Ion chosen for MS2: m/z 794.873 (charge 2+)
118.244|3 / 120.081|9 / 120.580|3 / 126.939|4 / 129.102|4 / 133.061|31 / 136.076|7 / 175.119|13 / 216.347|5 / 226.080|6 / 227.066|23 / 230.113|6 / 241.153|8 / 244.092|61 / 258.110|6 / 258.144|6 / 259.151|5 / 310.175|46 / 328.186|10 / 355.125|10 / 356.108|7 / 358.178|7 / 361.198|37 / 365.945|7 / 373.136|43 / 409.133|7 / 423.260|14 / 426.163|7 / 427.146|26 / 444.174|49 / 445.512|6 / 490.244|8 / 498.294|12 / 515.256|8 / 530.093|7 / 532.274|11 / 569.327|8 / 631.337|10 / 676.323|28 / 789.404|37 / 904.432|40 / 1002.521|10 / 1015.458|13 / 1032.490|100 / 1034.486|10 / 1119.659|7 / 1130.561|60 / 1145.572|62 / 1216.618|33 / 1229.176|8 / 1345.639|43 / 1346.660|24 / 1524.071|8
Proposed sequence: DQEAIQDLWQ(deam)WR
Certainty: near certain
Modified residues: deamidation on Q10 | Monoisotopic mass: 1587.7318 Da | Intensity explained: 64% | Source protein: Nucleophosmin (NPM1, P06748) | Protein positions: 280-291 | Taxon: Homo sapiens | Measured neutral mass: 1587.731 Da | Residues whose order the peaks leave open: D1-Q2
Peak assignments: 175.119 (y1 +R), 361.198 (y2 +W), 490.244 (y3 +Q(deam)), 676.323 (y4 +W), 789.404 (y5 +L), 904.432 (y6 +D), 1032.490 (y7 +Q), 1145.572 (y8 +I), 1216.618 (y9 +A), 1345.639 (y10 +E), 244.092 (b2 +DQ), 373.136 (b3 +E), 444.174 (b4 +A), 1015.458 (y7-NH3), 226.080 (b2-H2O), 227.066 (b2-NH3), 355.125 (b3-H2O), 356.108 (b3-NH3), 426.163 (b4-H2O), 427.146 (b4-NH3), 230.113 (internal-QE-CO), 258.110 (internal-QE)

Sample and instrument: The sample material stems from Homo sapiens. Sample conditions: run type: fraction series; strain: Hep3B; material: cells; health: hepatocellular carcinoma; method: Q Exactive, data-dependent LC-MS/MS; fraction: fraction 3. Dissociation method: HCD.